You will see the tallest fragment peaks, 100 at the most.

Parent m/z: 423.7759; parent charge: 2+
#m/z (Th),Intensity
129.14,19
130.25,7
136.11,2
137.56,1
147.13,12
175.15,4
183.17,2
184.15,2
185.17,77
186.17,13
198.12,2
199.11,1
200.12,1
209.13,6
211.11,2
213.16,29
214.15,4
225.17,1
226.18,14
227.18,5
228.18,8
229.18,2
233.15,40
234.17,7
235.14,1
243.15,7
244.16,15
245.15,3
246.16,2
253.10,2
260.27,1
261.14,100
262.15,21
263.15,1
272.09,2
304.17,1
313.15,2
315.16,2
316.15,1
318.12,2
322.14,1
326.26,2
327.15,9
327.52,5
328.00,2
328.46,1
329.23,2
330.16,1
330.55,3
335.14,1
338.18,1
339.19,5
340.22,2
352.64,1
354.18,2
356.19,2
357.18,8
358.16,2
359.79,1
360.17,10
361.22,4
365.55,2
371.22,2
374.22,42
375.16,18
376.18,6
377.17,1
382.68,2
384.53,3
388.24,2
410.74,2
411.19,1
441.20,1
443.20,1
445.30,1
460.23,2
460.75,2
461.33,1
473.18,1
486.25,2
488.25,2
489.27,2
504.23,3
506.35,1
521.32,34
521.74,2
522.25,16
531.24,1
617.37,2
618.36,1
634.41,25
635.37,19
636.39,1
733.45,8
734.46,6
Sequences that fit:
1. LFNVILK, 85%
2. anything else, 15%
Mods: none
Formula: C42H71N9O9
Calculated mass: 845.5375 Da
Precursor mass error: -0.3 ppm
Matched intensity: 27%
Backbone bonds with an ion: 3 of 6
Protein: DUF565 domain-containing protein (Tery_3800, Q10Y29)
Organism: Trichodesmium erythraeum
Neutral mass: 845.537 Da
Residues whose order the peaks leave open: N3-L6
Fragment annotation:
129.14 y_1-18
147.13 y_1
233.15 a_2
261.14 b_2
356.19 y_3-17
357.18 b_3-18
733.45 y_6

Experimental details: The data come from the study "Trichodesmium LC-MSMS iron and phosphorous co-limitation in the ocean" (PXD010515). The sample analysed here came from Trichodesmium erythraeum IMS101. Conditions of this sample: strain: IMS101. Enzyme used for proteolysis: trypsin. Acquisition instrument: Orbitrap Fusion. Fragment m/z values are accurate only to about 0.5.